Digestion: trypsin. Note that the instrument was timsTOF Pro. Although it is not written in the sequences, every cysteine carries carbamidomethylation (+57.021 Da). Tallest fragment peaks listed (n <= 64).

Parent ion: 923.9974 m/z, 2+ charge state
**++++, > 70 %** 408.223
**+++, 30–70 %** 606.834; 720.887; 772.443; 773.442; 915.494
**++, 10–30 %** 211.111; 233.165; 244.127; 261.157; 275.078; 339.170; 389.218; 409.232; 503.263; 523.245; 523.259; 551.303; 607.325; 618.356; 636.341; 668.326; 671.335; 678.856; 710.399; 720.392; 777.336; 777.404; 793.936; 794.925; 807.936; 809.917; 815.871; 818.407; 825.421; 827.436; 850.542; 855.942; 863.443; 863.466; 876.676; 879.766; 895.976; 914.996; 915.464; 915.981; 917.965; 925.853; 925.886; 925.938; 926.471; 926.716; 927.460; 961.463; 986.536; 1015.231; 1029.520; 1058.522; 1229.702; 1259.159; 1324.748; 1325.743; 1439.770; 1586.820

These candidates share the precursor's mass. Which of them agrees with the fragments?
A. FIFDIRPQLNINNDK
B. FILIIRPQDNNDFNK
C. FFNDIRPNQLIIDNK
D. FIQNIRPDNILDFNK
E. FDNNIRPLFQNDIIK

Option D.

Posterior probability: 99%
Ions assigned:
233.165: a2
244.127: y2-NH3
261.157: b2
389.218: b3
408.223: y3
503.263: b4
523.245: y4
607.325: y10-H2O²⁺
636.341: y5
668.326: internal PDNILD
720.392: b12²⁺
720.887: y12-H2O²⁺
772.443: b6
863.466: y7
914.996: precursor-H2O²⁺
915.494: precursor-NH3²⁺
961.463: y8-NH3
1058.522: y9-NH3
1324.748: b11
1325.743: b11 iso1
1439.770: b12
1586.820: b13